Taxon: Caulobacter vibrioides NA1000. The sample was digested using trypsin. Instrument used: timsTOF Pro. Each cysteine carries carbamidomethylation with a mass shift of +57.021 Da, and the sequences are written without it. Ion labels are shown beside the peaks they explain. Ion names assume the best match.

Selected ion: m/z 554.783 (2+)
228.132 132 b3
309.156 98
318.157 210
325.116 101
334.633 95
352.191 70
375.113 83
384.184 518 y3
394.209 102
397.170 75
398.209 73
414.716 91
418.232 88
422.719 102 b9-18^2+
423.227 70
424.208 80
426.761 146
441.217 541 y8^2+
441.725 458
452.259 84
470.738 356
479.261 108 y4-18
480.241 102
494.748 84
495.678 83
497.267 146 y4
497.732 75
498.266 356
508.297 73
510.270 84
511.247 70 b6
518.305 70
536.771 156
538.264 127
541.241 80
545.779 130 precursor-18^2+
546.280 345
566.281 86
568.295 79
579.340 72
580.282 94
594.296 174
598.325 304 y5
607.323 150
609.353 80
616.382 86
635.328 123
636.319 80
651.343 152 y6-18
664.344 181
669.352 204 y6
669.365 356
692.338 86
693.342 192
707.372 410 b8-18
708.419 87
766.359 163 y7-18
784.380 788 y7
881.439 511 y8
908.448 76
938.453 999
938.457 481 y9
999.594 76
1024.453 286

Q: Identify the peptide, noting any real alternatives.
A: {"GIGPDATIHLD": 0.99}

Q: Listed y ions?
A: y3, y4, y5, y6, y7, y8 and y9.